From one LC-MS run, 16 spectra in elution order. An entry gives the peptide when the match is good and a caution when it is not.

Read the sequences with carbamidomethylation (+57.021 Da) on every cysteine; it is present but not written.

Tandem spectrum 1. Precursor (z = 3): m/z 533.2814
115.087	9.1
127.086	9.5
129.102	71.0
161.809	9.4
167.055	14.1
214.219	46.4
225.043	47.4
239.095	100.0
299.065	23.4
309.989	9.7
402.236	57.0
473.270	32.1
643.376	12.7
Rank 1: KRPADDQGSAVAPSAK
Probability correct: 60%
Labelled peaks: 129.10 = y1-H2O, 402.24 = y4, 473.27 = y5, 643.38 = y7

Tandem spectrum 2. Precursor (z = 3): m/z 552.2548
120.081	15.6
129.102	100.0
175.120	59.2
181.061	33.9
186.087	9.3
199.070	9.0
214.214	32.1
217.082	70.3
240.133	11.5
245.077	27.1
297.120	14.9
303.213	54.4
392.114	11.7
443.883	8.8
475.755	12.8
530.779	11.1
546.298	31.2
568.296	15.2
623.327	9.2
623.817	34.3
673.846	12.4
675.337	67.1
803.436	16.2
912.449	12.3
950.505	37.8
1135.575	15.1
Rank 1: DEM(ox)QGQFKENEKR
Probability correct: 99%
Calculated monoisotopic mass: 1653.7417 Da
Precursor mass error: +0.5 ppm
Share of listed intensity explained: 68%
Cleavages seen: 9 of 12
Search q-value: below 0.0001
Residues the ladder does not order: D1-E2, G5-Q6, N10-E11
Labelled peaks: 120.08 = immonium F, 175.12 = y1, 186.09 = internal-QG, 217.08 = a2, 245.08 = b2, 303.21 = y2, 392.11 = b3, 475.76 = y7²⁺, 530.78 = y8-H2O²⁺, 546.30 = y4, 568.30 = y9²⁺, 623.33 = y10-H2O²⁺, 623.82 = y10-NH3²⁺, 675.34 = y5, 803.44 = y6, 950.51 = y7, 1135.58 = y9

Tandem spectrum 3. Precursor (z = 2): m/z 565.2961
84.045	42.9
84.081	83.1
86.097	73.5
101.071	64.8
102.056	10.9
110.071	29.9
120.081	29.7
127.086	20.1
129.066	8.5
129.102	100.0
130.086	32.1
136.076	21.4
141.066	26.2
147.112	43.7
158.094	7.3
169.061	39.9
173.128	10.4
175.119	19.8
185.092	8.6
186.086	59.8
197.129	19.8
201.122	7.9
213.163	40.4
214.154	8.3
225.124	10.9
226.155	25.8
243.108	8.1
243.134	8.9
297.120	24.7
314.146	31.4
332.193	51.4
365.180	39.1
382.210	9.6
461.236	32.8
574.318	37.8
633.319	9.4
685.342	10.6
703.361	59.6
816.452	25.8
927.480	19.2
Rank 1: ANQIEIEGQK
Probability correct: 99%
Calculated monoisotopic mass: 1128.5775 Da
Precursor mass error: +0.1 ppm
Share of listed intensity explained: 72%
Cleavages seen: 7 of 9
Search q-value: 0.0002
Residues the ladder does not order: A1-N2, G8-Q9
Labelled peaks: 84.05 = immonium E-H2O, 84.08 = immonium K-NH3, 86.10 = immonium L/I, 101.07 = immonium Q, 102.06 = immonium E, 129.10 = y1-H2O, 130.09 = y1-NH3, 147.11 = y1, 158.09 = a2, 169.06 = b2-NH3, 186.09 = b2, 225.12 = internal-IE-H2O, 243.11 = internal-NQ, 243.13 = internal-IE, 297.12 = b3-NH3, 314.15 = b3, 332.19 = y3, 461.24 = y4, 574.32 = y5, 685.34 = y6-H2O, 703.36 = y6, 816.45 = y7, 927.48 = y8-NH3

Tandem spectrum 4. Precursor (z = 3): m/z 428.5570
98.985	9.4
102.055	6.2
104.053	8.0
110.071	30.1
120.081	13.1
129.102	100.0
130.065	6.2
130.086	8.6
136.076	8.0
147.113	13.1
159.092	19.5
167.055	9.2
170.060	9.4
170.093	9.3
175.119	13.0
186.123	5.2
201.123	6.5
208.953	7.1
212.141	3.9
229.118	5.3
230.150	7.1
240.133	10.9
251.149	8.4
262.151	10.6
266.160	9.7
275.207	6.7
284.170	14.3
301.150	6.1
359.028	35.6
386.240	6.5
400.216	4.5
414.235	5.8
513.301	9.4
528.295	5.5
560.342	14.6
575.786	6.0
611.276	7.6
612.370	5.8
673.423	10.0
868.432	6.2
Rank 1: TKWPNEMIHK
Probability correct: 99%
Calculated monoisotopic mass: 1282.6492 Da
Precursor mass error: -0.0 ppm
Share of listed intensity explained: 48%
Cleavages seen: 5 of 9
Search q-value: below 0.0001
Residues the ladder does not order: T1-K2, P4-E6, M7-I8
Labelled peaks: 102.06 = immonium E, 104.05 = immonium M, 110.07 = immonium H, 129.10 = y1-H2O, 130.09 = y1-NH3, 147.11 = y1, 159.09 = immonium W, 212.14 = b2-H2O, 230.15 = b2, 266.16 = y2-H2O, 284.17 = y2, 528.30 = y4, 868.43 = y7

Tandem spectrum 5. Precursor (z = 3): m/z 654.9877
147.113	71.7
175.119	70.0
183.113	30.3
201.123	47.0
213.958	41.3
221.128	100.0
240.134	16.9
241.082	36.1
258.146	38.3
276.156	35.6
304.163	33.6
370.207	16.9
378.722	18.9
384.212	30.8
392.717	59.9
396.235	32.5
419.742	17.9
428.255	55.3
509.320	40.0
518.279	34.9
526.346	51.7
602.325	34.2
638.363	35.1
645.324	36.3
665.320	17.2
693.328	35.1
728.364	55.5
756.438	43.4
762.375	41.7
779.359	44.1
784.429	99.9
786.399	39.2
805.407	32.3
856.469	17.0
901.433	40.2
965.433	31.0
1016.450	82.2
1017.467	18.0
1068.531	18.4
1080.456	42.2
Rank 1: RKLQEEVDDANM(ox)ELEK
Probability correct: 99%
Calculated monoisotopic mass: 1961.9364 Da
Precursor mass error: +2.5 ppm
Share of listed intensity explained: 49%
Cleavages seen: 9 of 15
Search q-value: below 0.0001
Residues the ladder does not order: R1-Q4, D9-A10, E13-L14
Labelled peaks: 147.11 = y1, 258.15 = y2-H2O, 276.16 = y2, 384.21 = b6-NH3²⁺, 392.72 = b6²⁺, 509.32 = b4-NH3, 518.28 = y4, 526.35 = b4, 638.36 = b5-NH3, 665.32 = y5, 756.44 = a6, 779.36 = y6, 784.43 = b6, 786.40 = y7-CH4SO, 965.43 = y8, 1016.45 = y9-CH4SO, 1080.46 = y9

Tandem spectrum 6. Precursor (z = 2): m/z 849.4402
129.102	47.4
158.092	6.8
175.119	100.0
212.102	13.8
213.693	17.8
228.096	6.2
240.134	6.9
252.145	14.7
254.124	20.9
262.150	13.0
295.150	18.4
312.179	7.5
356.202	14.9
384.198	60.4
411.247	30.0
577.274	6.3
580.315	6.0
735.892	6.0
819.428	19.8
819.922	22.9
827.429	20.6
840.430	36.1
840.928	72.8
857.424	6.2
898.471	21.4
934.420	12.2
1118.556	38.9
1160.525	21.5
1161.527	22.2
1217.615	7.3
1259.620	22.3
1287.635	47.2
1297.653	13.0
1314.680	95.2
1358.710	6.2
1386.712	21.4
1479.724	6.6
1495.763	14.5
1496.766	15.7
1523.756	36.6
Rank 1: (ac)-ANRPVGYGLTSEVHR
Probability correct: 99%
Calculated monoisotopic mass: 1696.8645 Da
Precursor mass error: +0.8 ppm
Share of listed intensity explained: 70%
Cleavages seen: 9 of 14
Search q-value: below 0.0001
Residues the ladder does not order: A1-N2, G6-Y7, L9-E12
Labelled peaks: 158.09 = y1-NH3, 175.12 = y1, 228.10 = b2, 295.15 = y2-NH3, 312.18 = y2, 356.20 = a3, 384.20 = b3, 411.25 = y3, 580.32 = b5, 735.89 = y13²⁺, 840.43 = prec-H2O²⁺, 840.93 = prec-NH3²⁺, 857.42 = b8, 898.47 = y8, 1118.56 = y10, 1217.62 = y11, 1287.64 = b12, 1297.65 = y12-NH3, 1314.68 = y12, 1358.71 = a13, 1386.71 = b13, 1495.76 = a14, 1496.77 = a14 13C, 1523.76 = b14

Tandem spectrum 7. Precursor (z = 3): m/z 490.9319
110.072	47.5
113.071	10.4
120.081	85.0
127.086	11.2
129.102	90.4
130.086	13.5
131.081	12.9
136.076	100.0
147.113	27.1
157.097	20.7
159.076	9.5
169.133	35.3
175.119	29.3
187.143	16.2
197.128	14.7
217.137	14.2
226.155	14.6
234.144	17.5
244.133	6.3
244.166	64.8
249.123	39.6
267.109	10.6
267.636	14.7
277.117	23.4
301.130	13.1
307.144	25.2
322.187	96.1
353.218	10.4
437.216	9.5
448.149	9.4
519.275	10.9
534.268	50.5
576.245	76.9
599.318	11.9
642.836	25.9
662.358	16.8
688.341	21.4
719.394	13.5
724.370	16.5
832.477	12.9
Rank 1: ASTLEHLTVGDLSK
Probability correct: 90%
Calculated monoisotopic mass: 1469.7726 Da
Precursor mass error: +0.9 ppm
Share of listed intensity explained: 22%
Cleavages seen: 6 of 13
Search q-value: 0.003
Residues the ladder does not order: A1-S2, T3-H6, T8-V9, G10-L12
Labelled peaks: 110.07 = immonium H, 129.10 = y1-H2O, 130.09 = y1-NH3, 131.08 = a2, 147.11 = y1, 159.08 = b2, 234.14 = y2, 519.28 = y5, 719.39 = y7, 832.48 = y8

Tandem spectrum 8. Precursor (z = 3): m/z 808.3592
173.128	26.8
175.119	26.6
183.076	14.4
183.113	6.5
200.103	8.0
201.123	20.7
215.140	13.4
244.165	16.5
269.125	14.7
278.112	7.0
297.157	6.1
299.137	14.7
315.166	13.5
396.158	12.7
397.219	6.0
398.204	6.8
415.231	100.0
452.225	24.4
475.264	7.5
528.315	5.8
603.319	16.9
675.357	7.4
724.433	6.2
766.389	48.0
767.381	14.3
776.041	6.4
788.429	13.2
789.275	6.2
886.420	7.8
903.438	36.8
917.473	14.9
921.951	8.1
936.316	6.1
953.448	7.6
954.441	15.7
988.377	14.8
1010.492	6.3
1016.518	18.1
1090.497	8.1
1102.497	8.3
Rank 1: AQGSDHGYGDM(ox)SGNLEIM(ox)IPGNK
Probability correct: 90%
Calculated monoisotopic mass: 2422.0529 Da
Precursor mass error: +1.2 ppm
Share of listed intensity explained: 34%
Cleavages seen: 6 of 22
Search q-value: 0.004
Residues the ladder does not order: A1-Q2, G3-D10, M11-L15, I17-M18, P20-K23
Labelled peaks: 183.08 = b2-NH3, 200.10 = b2, 269.13 = internal-PGN, 278.11 = internal-GYG, 397.22 = y4-H2O, 398.20 = y4-NH3, 415.23 = y4, 528.32 = y5, 724.43 = y7-CH4SO, 788.43 = y7, 917.47 = y8, 988.38 = b10

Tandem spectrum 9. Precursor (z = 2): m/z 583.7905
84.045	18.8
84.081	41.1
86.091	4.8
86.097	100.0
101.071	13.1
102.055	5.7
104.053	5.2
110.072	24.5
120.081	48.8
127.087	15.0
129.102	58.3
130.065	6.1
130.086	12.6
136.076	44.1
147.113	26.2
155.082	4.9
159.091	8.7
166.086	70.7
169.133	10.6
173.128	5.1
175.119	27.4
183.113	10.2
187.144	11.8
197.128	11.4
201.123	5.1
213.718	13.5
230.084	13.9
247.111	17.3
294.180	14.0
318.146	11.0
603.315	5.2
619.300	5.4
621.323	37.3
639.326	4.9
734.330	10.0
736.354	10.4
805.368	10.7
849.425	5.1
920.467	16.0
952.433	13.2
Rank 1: VM(ox)AIDPTEFK
Probability correct: 99%
Calculated monoisotopic mass: 1165.5689 Da
Precursor mass error: -2.1 ppm
Share of listed intensity explained: 57%
Cleavages seen: 6 of 9
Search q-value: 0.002
Residues the ladder does not order: V1-M2, P6-E8
Labelled peaks: 84.05 = immonium E-H2O, 84.08 = immonium K-NH3, 86.10 = immonium L/I, 102.06 = immonium E, 104.05 = immonium M, 120.08 = immonium F, 129.10 = y1-H2O, 130.09 = y1-NH3, 147.11 = y1, 183.11 = b2-CH4SO, 247.11 = b2, 294.18 = y2, 318.15 = b3, 603.32 = y5-H2O, 621.32 = y5, 736.35 = y6, 849.43 = y7, 920.47 = y8

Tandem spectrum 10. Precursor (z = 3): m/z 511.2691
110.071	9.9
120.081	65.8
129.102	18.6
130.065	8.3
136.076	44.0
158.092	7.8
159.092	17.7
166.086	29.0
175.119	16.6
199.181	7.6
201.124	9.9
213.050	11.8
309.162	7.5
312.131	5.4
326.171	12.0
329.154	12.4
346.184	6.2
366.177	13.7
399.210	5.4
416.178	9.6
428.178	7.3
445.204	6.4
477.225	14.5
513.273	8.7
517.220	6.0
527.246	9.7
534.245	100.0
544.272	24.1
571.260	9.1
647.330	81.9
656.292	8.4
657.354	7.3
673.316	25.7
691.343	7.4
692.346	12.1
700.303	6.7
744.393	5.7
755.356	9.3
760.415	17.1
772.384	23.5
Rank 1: DIKSDNVLLGMNGR
Probability correct: 99%
Calculated monoisotopic mass: 1530.7824 Da
Precursor mass error: +2.0 ppm
Share of listed intensity explained: 51%
Cleavages seen: 7 of 13
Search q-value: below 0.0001
Residues the ladder does not order: D1-N6, N12-G13
Labelled peaks: 158.09 = y1-NH3, 175.12 = y1, 201.12 = a2, 329.15 = y3-NH3, 346.18 = y3, 416.18 = internal-SDNV, 445.20 = internal-KSDN, 477.23 = y4, 517.22 = y5-NH3, 534.25 = y5, 647.33 = y6, 656.29 = b6-NH3, 673.32 = b6, 744.39 = a7, 755.36 = b7-NH3, 760.42 = y7, 772.38 = b7

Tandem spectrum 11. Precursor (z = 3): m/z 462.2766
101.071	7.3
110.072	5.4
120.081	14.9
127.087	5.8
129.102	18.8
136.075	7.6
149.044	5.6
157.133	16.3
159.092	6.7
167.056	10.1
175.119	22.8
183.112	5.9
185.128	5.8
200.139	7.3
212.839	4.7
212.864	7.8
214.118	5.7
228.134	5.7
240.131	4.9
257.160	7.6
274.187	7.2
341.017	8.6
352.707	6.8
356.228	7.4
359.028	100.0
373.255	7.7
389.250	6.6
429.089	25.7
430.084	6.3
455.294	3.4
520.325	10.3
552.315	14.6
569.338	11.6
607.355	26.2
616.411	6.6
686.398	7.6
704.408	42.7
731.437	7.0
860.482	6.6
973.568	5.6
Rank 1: ALQVLEDVKITR
Probability correct: 99%
Calculated monoisotopic mass: 1383.8086 Da
Precursor mass error: -0.4 ppm
Share of listed intensity explained: 17%
Cleavages seen: 7 of 11
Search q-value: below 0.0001
Residues the ladder does not order: A1-L2, Q3-V4, V8-K9, I10-T11
Labelled peaks: 101.07 = immonium Q, 157.13 = a2, 175.12 = y1, 185.13 = b2, 389.25 = y3, 616.41 = y5, 731.44 = y6, 860.48 = y7, 973.57 = y8
Looks chimeric with: KQVVNIPSFVVR/3 at m/z 462.61, with 257.16 = b2, 274.19 = y2, 356.23 = b3, 373.26 = y3, 455.29 = b4, 520.33 = y4, 569.34 = b5, 607.36 = y5, 704.41 = y6

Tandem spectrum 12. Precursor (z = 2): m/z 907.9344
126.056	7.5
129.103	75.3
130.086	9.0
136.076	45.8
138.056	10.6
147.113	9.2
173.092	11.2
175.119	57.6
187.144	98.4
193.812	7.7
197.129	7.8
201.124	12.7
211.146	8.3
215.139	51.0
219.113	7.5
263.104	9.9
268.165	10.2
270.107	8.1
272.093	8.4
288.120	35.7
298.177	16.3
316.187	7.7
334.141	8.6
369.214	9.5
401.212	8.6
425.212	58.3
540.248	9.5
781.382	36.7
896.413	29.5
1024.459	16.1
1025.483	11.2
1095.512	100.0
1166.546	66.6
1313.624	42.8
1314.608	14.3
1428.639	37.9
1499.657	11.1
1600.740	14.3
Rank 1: TLTADFAAQDQLDSYR
Probability correct: 99%
Calculated monoisotopic mass: 1813.8483 Da
Precursor mass error: +3.3 ppm
Share of listed intensity explained: 81%
Cleavages seen: 12 of 15
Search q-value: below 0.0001
Residues the ladder does not order: T1-L2, Q11-L12, S14-Y15
Labelled peaks: 136.08 = immonium Y, 173.09 = internal-TA, 175.12 = y1, 187.14 = a2, 197.13 = b2-H2O, 215.14 = b2, 219.11 = internal-FA, 263.10 = internal-DF, 270.11 = internal-TAD-H2O, 288.12 = internal-TAD, 298.18 = b3-H2O, 316.19 = b3, 334.14 = internal-ADF, 369.21 = b4-H2O, 425.21 = y3, 540.25 = y4, 781.38 = y6, 896.41 = y7, 1024.46 = y8, 1095.51 = y9, 1166.55 = y10, 1313.62 = y11, 1428.64 = y12, 1499.66 = y13, 1600.74 = y14

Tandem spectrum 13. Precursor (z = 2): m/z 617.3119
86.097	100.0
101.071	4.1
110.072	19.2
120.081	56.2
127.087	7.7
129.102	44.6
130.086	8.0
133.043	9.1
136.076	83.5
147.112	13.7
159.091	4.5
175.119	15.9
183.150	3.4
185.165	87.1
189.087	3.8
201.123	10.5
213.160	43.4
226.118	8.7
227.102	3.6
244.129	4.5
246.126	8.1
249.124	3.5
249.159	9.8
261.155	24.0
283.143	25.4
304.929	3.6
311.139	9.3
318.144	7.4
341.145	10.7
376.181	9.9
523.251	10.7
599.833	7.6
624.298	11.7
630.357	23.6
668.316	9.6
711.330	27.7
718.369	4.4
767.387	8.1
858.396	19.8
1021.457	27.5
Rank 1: VLYFSTFDNK
Probability correct: 99%
Calculated monoisotopic mass: 1232.6077 Da
Precursor mass error: +1.2 ppm
Share of listed intensity explained: 77%
Cleavages seen: 8 of 9
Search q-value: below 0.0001
Residues the ladder does not order: V1-L2
Labelled peaks: 86.10 = immonium L/I, 120.08 = immonium F, 129.10 = y1-H2O, 130.09 = y1-NH3, 136.08 = immonium Y, 147.11 = y1, 185.17 = a2, 189.09 = internal-ST, 213.16 = b2, 244.13 = y2-NH3, 249.12 = internal-TF, 261.16 = y2, 283.14 = internal-YF-CO, 311.14 = internal-YF, 376.18 = y3, 523.25 = y4, 624.30 = y5, 711.33 = y6, 858.40 = y7, 1021.46 = y8

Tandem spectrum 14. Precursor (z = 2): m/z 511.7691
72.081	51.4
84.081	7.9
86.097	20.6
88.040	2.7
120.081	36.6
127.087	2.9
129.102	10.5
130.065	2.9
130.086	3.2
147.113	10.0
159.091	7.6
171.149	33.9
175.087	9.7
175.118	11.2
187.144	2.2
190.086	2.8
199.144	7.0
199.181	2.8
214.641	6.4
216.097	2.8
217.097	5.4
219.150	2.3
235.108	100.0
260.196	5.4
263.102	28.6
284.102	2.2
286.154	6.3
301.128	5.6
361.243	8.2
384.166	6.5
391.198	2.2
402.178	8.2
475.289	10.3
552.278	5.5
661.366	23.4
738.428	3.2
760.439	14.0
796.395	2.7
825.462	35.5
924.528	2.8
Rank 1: DFVWNTLK
Probability correct: 99%
Calculated monoisotopic mass: 1021.5233 Da
Precursor mass error: +0.4 ppm
Share of listed intensity explained: 72%
Cleavages seen: 6 of 7
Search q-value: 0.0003
Residues the ladder does not order: D1-F2
Labelled peaks: 72.08 = immonium V, 84.08 = immonium K-NH3, 86.10 = immonium L/I, 88.04 = a1, 120.08 = immonium F, 129.10 = y1-H2O, 130.09 = y1-NH3, 147.11 = y1, 159.09 = immonium W, 216.10 = internal-NT, 235.11 = a2, 260.20 = y2, 263.10 = b2, 286.15 = internal-VW, 301.13 = internal-WN, 361.24 = y3, 384.17 = internal-WNT-H2O, 402.18 = internal-WNT, 475.29 = y4, 661.37 = y5, 760.44 = y6

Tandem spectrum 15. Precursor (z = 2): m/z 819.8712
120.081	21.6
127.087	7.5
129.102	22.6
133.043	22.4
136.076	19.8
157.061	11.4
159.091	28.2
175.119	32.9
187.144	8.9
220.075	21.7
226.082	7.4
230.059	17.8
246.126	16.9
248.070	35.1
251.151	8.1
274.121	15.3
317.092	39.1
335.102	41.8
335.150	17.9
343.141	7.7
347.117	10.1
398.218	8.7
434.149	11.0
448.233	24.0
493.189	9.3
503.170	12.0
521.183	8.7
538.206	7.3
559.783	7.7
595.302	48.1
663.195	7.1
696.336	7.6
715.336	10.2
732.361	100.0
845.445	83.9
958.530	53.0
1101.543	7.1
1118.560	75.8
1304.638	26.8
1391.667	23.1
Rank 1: CSSWCIIHFLCR
Probability correct: 99%
Calculated monoisotopic mass: 1637.7265 Da
Precursor mass error: +0.8 ppm
Share of listed intensity explained: 90%
Cleavages seen: 10 of 11
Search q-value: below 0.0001
Residues the ladder does not order: C1-S2
Labelled peaks: 120.08 = immonium F, 133.04 = a1, 159.09 = immonium W, 175.12 = y1, 220.08 = a2, 230.06 = b2-H2O, 246.13 = internal-SW-CO, 248.07 = b2, 251.15 = internal-IH, 274.12 = internal-SW, 317.09 = b3-H2O, 335.10 = b3, 335.15 = y2, 347.12 = internal-WC, 398.22 = internal-IHF, 434.15 = internal-SWC, 448.23 = y3, 493.19 = a4, 503.17 = b4-H2O, 521.18 = b4, 559.78 = y8²⁺, 595.30 = y4, 663.20 = b5-H2O, 696.34 = y10²⁺, 715.34 = y5-NH3, 732.36 = y5, 845.45 = y6, 958.53 = y7, 1101.54 = y8-NH3, 1118.56 = y8, 1304.64 = y9, 1391.67 = y10

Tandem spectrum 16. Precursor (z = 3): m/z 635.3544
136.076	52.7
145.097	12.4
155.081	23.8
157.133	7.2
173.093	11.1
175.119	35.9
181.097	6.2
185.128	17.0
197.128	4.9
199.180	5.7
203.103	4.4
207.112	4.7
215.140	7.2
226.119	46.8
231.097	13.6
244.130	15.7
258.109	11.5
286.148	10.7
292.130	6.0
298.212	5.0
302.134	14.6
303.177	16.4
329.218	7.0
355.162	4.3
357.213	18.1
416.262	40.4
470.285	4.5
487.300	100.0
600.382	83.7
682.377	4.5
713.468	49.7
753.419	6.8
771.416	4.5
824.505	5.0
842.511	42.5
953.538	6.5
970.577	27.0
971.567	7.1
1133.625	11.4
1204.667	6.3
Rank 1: ATALLTEAYQELIALQR
Probability correct: 99%
Calculated monoisotopic mass: 1903.0415 Da
Precursor mass error: -0.1 ppm
Share of listed intensity explained: 96%
Cleavages seen: 13 of 16
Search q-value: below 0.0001
Residues the ladder does not order: A1-T2, L5-E7
Labelled peaks: 136.08 = immonium Y, 145.10 = a2, 155.08 = b2-H2O, 157.13 = internal-AL-CO, 173.09 = b2, 175.12 = y1, 185.13 = internal-AL, 197.13 = internal-LT-H2O, 203.10 = internal-TE-CO, 215.14 = internal-LT, 226.12 = b3-H2O, 231.10 = internal-TE, 244.13 = b3, 258.11 = internal-QE, 286.15 = y2-NH3, 292.13 = internal-YQ, 298.21 = internal-ALL, 302.13 = internal-TEA, 303.18 = y2, 329.22 = a4, 357.21 = b4, 416.26 = y3, 487.30 = y4, 600.38 = y5, 682.38 = b7-H2O, 713.47 = y6, 753.42 = b8-H2O, 771.42 = b8, 824.51 = y7-H2O, 842.51 = y7, 953.54 = y8-NH3, 970.58 = y8, 1133.63 = y9, 1204.67 = y10

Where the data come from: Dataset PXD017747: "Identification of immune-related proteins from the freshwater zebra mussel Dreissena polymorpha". The sample material stems from Dreissena polymorpha. Protease: trypsin. Run on Q Exactive HF.